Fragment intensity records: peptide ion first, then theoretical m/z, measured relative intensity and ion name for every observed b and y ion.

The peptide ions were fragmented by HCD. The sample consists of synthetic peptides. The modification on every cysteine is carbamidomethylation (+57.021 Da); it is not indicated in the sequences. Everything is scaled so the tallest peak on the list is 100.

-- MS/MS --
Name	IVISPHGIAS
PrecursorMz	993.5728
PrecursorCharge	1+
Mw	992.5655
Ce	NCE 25
|m/z|abundance|Ion|
|---:|---:|---:|
|888.530|64|b9|
|880.489|2|y9|
|817.493|84|b8|
|781.420|21|y8|
|704.409|32|b7|
|668.336|41|y7|
|647.388|26|b6|
|581.304|100|y6|
|484.251|19|y5|
|413.276|4|b4|
|213.160|4|b2|

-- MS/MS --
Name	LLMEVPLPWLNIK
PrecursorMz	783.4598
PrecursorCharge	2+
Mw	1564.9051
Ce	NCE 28
|m/z|abundance|Ion|
|---:|---:|---:|
|1339.744|8|y11|
|1208.704|8|y10|
|1079.661|11|y9|
|980.593|100|y8|
|770.456|22|y6|
|586.327|8|b5|
|487.258|22|b4|
|374.240|4|y3|
|358.216|4|b3|
|260.197|4|y2|
|227.175|17|b2|
|147.113|14|y1|

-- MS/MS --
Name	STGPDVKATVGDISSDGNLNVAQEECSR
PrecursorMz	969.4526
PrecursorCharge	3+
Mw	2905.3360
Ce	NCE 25
|m/z|abundance|Ion|
|---:|---:|---:|
|1665.713|8|y15|
|1587.750|3|b17|
|1578.681|9|y14|
|1491.649|9|y13|
|1415.701|6|b15|
|1376.622|7|y12|
|1328.669|8|b14|
|1319.601|8|y11|
|1241.637|22|b13|
|1205.558|15|y10|
|1175.551|3|y22²⁺|
|1128.553|24|b12|
|1111.503|3|y21²⁺|
|1092.474|52|y9|
|1014.498|14|b21²⁺|
|1013.526|4|b11|
|978.431|34|y8|
|964.963|4|b20²⁺|
|956.505|11|b10|
|907.942|14|b19²⁺|
|879.362|100|y7|
|857.436|7|b9|
|851.400|6|b18²⁺|
|808.325|36|y6|
|789.844|9|y14²⁺|
|756.389|7|b8|
|746.328|4|y13²⁺|
|680.267|31|y5|
|664.838|3|b14²⁺|
|621.322|4|b13²⁺|
|564.780|14|b12²⁺|
|557.257|7|b6|
|551.224|18|y4|
|458.188|3|b5|
|440.185|3|y7²⁺|
|422.182|15|y3|
|262.151|8|y2|
|189.087|3|b2|
|175.119|5|y1|

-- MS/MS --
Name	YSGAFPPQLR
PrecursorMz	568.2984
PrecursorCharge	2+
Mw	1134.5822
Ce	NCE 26
|m/z|abundance|Ion|
|---:|---:|---:|
|972.526|11|y9|
|885.494|29|y8|
|828.473|5|y7|
|757.436|32|y6|
|610.367|100|y5|
|526.230|9|b5|
|513.314|8|y4|
|379.221|4|y6²⁺|
|379.161|14|b4|
|308.124|9|b3|
|305.687|8|y5²⁺|
|251.103|15|b2|
|175.119|3|y1|

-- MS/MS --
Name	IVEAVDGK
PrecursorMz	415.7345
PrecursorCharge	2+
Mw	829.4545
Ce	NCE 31
|m/z|abundance|Ion|
|---:|---:|---:|
|717.378|30|y7|
|618.309|65|y6|
|489.267|24|y5|
|418.230|23|y4|
|342.202|2|b3|
|319.161|100|y3|
|213.160|24|b2|
|204.134|33|y2|
|147.113|16|y1|

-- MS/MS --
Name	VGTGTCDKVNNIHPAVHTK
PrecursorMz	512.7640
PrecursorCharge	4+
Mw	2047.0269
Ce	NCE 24
|m/z|abundance|Ion|
|---:|---:|---:|
|652.378|13|y6|
|650.327|100|y18³⁺|
|631.320|35|y17³⁺|
|597.637|12|y16³⁺|
|578.630|3|y15³⁺|
|459.721|3|b9²⁺|
|326.692|3|y6²⁺|
|258.145|2|b3|
|157.097|9|b2|
|147.113|6|y1|

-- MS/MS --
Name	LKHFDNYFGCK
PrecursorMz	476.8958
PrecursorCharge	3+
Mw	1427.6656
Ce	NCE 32
|m/z|abundance|Ion|
|---:|---:|---:|
|1050.435|4|y8|
|918.447|7|b7|
|788.340|12|y6|
|755.383|12|b6|
|674.297|18|y5|
|658.298|5|y10²⁺|
|641.341|20|b5|
|594.251|15|y9²⁺|
|511.233|100|y4|
|459.727|4|b7²⁺|
|378.195|4|b6²⁺|
|364.165|94|y3|
|321.174|11|b5²⁺|
|307.143|31|y2|
|256.120|8|y4²⁺|
|242.186|7|b2|
|147.113|60|y1|

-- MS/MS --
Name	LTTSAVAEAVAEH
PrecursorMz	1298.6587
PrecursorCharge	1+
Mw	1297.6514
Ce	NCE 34
|m/z|abundance|Ion|
|---:|---:|---:|
|844.441|34|b9|
|726.342|55|y7|
|655.305|25|y6|
|644.361|23|b7|
|573.324|34|b6|
|526.262|63|y5|
|474.256|34|b5|
|455.225|29|y4|
|356.156|64|y3|
|285.119|36|y2|
|156.077|100|y1|

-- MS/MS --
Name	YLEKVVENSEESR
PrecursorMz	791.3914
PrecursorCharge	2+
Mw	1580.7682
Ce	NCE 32
|m/z|abundance|Ion|
|---:|---:|---:|
|1320.632|1|b11|
|1305.628|16|y11|
|1176.585|17|y10|
|1048.491|68|y9|
|975.515|1|b8|
|949.422|100|y8|
|861.472|3|b7|
|850.354|42|y7|
|732.429|9|b6|
|721.311|23|y6|
|709.860|7|y12²⁺|
|653.318|20|y11²⁺|
|633.361|31|b5|
|607.268|7|y5|
|588.796|24|y10²⁺|
|534.292|11|b4|
|520.236|3|y4|
|406.197|15|b3|
|391.194|4|y3|
|277.155|27|b2|
|262.151|11|y2|
|175.119|4|y1|

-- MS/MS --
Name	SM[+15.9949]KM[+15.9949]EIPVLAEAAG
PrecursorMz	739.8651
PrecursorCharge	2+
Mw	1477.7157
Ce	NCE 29
|m/z|abundance|Ion|
|---:|---:|---:|
|1332.654|2|b12|
|1261.617|6|b11|
|1244.656|2|y12|
|1132.574|16|b10|
|1061.537|29|b9|
|948.453|47|b8|
|849.384|3|b7|
|752.332|100|b6|
|727.398|32|y8|
|702.349|4|b13²⁺|
|666.831|24|b12²⁺|
|639.248|16|b5|
|631.312|67|b11²⁺|
|566.791|87|b10²⁺|
|531.277|76|y6|
|531.272|76|b9²⁺|
|474.730|35|b8²⁺|
|425.196|13|b7²⁺|
|418.193|10|y5|
|363.170|7|b3|
|347.156|9|y4|
|235.075|10|b2|
|218.114|17|y3|
|147.076|16|y2|